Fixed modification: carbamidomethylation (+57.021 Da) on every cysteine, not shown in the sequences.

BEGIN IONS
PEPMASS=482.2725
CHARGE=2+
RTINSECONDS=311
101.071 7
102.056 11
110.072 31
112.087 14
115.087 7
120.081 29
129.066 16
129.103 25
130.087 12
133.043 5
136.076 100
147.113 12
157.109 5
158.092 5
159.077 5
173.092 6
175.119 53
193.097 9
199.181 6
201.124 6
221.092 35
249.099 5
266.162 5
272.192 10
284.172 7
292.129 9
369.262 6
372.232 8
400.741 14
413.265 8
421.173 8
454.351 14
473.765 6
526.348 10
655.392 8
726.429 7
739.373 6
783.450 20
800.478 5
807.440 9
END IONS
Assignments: y1 175.12, y4 2+ 272.19, y6 2+ 372.23, y7 800.48, y7 2+ 400.74, b2 221.09, b3 292.13, b4 421.17, y1-H2O 157.11, y1-NH3 158.09, y3-NH3 413.27, y4-NH3 526.35, y5-NH3 655.39, y6-NH3 726.43, y7-NH3 783.45, a2 193.10, precursor-NH3 2+ 473.77, GA-CO internal 101.07, GA internal 129.07, IVR internal 369.26, immonium E 102.06, immonium R-NH3 112.09, immonium Y 136.08
Proposed sequence: YGAEIVRR, confident, 99%
Mods: none; Elemental formula: C42H70N14O12; Explained intensity: 66%; Cleavages seen: 5 of 7; Species: Homo sapiens; Neutral mass: 962.530 Da

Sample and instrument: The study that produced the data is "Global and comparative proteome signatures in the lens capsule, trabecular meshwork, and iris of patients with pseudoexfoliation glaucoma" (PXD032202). Sample source (organism): Homo sapiens. Experimental condition: clinical group: pseudoexfoliation glaucoma. Cleaved with trypsin. MS/MS on Q Exactive, fragmentation by HCD.